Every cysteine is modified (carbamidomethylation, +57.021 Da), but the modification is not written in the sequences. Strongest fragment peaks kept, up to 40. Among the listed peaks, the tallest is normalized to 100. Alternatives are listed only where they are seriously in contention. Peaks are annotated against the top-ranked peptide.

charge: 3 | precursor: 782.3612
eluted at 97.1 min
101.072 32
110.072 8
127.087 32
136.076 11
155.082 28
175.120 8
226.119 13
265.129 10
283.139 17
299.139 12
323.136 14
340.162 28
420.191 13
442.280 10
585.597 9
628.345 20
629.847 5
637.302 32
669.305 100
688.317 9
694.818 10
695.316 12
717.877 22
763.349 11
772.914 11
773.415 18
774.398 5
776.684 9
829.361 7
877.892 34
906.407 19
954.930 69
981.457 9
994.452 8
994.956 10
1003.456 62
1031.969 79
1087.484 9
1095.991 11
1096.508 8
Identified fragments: y1 +R 175.12 | y4 +IGP 442.28 | y6 +GE 628.35 | y12++ 637.30 | y13++ +D 694.82 | y16++ +PGD 829.36 | y17++ +P 877.89 | y18++ +G 906.41 | y19++ +P 954.93 | y20++ +P 1003.46 | y21++ +G 1031.97 | y21+++ 688.32 | y22++ +Q 1095.99 | y23+++ +P 763.35 | b2 +GP 155.08 | b3 +Q 283.14 | b4 +G 340.16 | y20-H2O++ 994.45 | y20-NH3++ 994.96 | y22-NH3++ 1087.48 | b3-H2O 265.13 | b4-NH3 323.14 | b5-NH3 420.19 | a2 127.09 | p-NH3+++ 776.68 | int. PQ 226.12 | Q immonium 101.07 | y13++ isotope 695.32
Call: GPQGPPGPPGDDGMRGEDGEIGPR (99%)
Modified residues: none | Chemical formula: C96H149N31O36S | Theoretical neutral mass: 2344.0502 Da | Protein match: Collagen alpha-1(XI) chain (COL11A1, P12107) | Location: 619-642 | Organism: Homo sapiens | Observed mass: 2344.062 Da | Order not fixed by the main ion series: P9-D11, G13-D18, G19-E20, I21-P23

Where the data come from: This sample is of Homo sapiens origin. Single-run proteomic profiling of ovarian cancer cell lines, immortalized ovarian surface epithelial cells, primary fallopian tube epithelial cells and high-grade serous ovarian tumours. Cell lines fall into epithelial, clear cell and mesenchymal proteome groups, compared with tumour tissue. Sample conditions: material: cell line; strain: TOV112D. Digestion enzyme: trypsin. The method of fragmentation was HCD.